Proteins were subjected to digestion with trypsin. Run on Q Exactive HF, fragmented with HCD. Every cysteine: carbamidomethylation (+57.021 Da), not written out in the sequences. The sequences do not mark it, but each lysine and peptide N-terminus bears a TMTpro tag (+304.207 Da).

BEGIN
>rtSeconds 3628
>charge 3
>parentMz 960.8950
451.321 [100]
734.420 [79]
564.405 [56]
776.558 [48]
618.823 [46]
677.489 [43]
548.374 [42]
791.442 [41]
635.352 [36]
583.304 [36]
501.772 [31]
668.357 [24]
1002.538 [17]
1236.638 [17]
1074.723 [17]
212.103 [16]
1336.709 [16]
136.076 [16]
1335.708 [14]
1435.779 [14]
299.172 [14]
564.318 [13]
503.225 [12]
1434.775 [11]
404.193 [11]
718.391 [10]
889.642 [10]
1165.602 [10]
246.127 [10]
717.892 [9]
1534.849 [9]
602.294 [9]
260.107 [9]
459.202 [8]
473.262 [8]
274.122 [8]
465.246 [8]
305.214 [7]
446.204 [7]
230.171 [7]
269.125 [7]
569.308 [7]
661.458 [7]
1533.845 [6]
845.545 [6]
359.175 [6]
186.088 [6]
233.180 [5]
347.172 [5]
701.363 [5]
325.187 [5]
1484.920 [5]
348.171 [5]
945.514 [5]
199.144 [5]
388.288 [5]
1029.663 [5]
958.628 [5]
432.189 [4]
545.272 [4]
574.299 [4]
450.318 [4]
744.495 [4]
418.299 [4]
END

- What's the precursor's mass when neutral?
  2879.663 Da, calculated as (m/z − 1.00728) × 3.

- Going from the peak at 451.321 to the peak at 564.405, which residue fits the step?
  Difference 113.084, in line with leucine or isoleucine (L/I) (residue mass 113.084).

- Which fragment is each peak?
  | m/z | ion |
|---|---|
| 451.32 | y_1 +K |
| 564.41 | y_2 +L |
| 677.49 | y_3 +L |
| 776.56 | y_4 +V |
| 889.64 | y_5 +I |
| 1074.72 | y_7 +GQ |
| 465.25 | b_1 +C |
| 564.32 | b_2 +V |
| 635.35 | b_3 +A |
| 734.42 | b_4 +V |
| 791.44 | b_5 +G |
| 945.51 | b_7 +PG |
| 1002.54 | b_8 +G |
| 1165.60 | b_9 +Y |
| 1236.64 | b_10 +A |
| 1335.71 | b_11 +V |
| 1434.78 | b_12 +V |
| 1533.85 | b_13 +V |
| 186.09 | int(GQ) |
| 199.14 | int(VV) |
| 212.10 | int(GPG) |
| 246.13 | int(CI-CO) |
| 260.11 | int(VC) |
| 269.13 | int(GPGG) |
| 274.12 | int(CI) |
| 299.17 | int(IGQ) |
| 325.19 | int(AVGP) |
| 359.18 | int(VVC) |
| 446.20 | int(PGGYA) |
| 459.20 | int(CIGQ) |
| 545.27 | int(PGGYAV) |
| 136.08 | immonium Y |
| 305.21 | whole tag |
| 1336.71 | b_11 isotope |
| 1435.78 | b_12 isotope |
| 1534.85 | b_13 isotope |

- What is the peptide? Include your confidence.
  CVAVGPGGYAVVVCIGQIVLLK, 0.99

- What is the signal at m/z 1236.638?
  The identity of the m/z 1236.638 peak is b_10: the first 10 residues (CVAVGPGGYA), charge 1+.

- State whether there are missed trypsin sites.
  The peptide contains none.

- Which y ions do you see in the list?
  y1, y2, y3, y4, y5 and y7.

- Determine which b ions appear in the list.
  b1, b2, b3, b4, b5, b7, b8, b9, b10, b11, b12 and b13.